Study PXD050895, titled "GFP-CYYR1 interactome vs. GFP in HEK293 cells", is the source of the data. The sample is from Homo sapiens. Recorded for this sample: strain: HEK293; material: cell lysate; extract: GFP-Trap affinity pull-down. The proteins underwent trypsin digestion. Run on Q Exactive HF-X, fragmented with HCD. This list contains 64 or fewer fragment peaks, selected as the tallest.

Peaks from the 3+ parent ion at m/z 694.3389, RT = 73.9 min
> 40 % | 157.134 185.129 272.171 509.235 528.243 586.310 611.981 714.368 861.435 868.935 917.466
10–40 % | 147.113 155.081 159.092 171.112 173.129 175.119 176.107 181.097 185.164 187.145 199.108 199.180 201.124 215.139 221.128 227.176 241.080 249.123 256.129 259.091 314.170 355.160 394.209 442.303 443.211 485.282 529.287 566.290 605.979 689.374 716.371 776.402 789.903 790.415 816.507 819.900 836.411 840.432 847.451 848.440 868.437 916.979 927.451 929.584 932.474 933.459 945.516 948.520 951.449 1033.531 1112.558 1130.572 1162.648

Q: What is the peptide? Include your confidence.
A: ALEEPGPAADPTAFQGPWAR
Confidence: 0.99

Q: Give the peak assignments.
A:
ion	m/z
a2	157.134
Imm-W	159.092
y1	175.119
b2	185.129
b3	314.170
int(PAAD)	355.160
int(PGPAA)	394.209
b4	443.211
int(PGPAAD)	509.235
y4	529.287
y5	586.310
y6	714.368
y16 2+	819.900
b9	836.411
y7	861.435
y8	932.474
b10	951.449
y9	1033.531
y10-H2O	1112.558
y10	1130.572